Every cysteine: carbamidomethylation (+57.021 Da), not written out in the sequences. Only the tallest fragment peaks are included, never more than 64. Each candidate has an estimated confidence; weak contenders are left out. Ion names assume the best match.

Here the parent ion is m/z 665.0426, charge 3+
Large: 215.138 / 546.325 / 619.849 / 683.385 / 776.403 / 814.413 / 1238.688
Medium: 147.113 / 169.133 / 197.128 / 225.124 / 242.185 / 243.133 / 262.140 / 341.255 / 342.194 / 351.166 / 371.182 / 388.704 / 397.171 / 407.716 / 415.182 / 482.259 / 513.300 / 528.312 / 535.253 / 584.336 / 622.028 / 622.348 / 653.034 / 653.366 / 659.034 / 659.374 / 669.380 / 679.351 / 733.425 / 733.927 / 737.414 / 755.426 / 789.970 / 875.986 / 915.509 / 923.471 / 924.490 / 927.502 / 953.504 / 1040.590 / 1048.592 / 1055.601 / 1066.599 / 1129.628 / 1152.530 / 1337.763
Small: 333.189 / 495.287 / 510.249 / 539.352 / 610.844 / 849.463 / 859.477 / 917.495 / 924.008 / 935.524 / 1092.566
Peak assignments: [(147.113, "y1+"), (169.133, "int VP-CO"), (197.128, "int VP"), (215.138, "a2+"), (225.124, "b2-H2O+"), (242.185, "int IK"), (243.133, "b2+"), (262.140, "y2+"), (333.189, "y6-H2O++"), (341.255, "int IKV"), (342.194, "y6++"), (397.171, "b4-H2O+"), (407.716, "y7++"), (415.182, "b4+"), (510.249, "b5-H2O+"), (528.312, "y5-H2O+"), (546.325, "y5+"), (584.336, "y16+++"), (610.844, "y11-H2O++"), (619.849, "y11++"), (622.028, "y17+++"), (659.034, "precursor-H2O+++"), (659.374, "precursor-NH3+++"), (669.380, "y12++"), (683.385, "y6+"), (733.425, "y13++"), (733.927, "y13++ isotope"), (737.414, "b7-H2O+"), (755.426, "b7+"), (789.970, "y14++"), (814.413, "y7+"), (875.986, "y16++"), (915.509, "b17-NH3++"), (924.008, "b17++"), (927.502, "y8+"), (935.524, "b9-H2O+"), (1040.590, "y9+"), (1048.592, "b10-H2O+"), (1066.599, "b10+"), (1238.688, "y11+"), (1337.763, "y12+")]
First choice: ELGDIKVPTLIMHGVKDK
P(correct): 99%
PTMs: none | Molecular formula: C89H153N23O26S | Calculated monoisotopic mass: 1992.1078 Da | Precursor error: -0.9 ppm | Explained intensity: 69% | Protein's organism: Bacillus atrophaeus | Measured neutral mass: 1992.106 Da | Stretches of unproven order: G3-D4, P8-T9, G14-K16

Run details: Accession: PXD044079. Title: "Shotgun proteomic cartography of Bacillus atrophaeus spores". Source species: Bacillus atrophaeus ATCC 9372. Proteolytic enzyme: trypsin. Measurements were performed with Q Exactive HF as the instrument.